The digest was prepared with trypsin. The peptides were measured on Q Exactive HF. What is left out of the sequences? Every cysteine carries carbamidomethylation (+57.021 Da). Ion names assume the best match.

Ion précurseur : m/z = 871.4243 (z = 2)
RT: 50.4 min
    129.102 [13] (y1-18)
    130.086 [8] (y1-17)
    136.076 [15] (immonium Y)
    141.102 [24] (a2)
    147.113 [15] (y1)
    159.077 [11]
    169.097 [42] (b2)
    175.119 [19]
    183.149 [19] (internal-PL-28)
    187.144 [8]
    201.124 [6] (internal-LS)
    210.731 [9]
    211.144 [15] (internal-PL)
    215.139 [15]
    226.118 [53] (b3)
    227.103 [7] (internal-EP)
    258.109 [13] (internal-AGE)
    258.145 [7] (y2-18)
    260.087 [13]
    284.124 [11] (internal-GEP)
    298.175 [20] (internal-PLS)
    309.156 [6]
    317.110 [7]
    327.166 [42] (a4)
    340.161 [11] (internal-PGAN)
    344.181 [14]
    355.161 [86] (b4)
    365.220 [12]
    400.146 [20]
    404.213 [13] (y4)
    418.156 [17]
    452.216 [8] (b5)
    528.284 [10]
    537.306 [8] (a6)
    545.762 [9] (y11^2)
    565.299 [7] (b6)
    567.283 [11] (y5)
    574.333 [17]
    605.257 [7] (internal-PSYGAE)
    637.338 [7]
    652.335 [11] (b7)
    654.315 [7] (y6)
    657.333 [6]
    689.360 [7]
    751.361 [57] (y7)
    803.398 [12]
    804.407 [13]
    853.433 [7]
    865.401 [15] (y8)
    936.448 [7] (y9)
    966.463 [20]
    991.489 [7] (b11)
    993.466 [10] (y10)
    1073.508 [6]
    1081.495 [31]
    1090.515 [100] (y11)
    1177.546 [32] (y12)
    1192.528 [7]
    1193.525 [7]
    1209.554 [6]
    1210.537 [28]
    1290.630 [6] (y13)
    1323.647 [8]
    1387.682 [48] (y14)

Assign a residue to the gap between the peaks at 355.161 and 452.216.
Gap of 97.055 observed, consistent with residue mass 97.053 for proline (P).

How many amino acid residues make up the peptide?
Its length is 18 residues.

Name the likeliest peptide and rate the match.
PAGEPLSPGANPSYGAEK
Match probability: 99%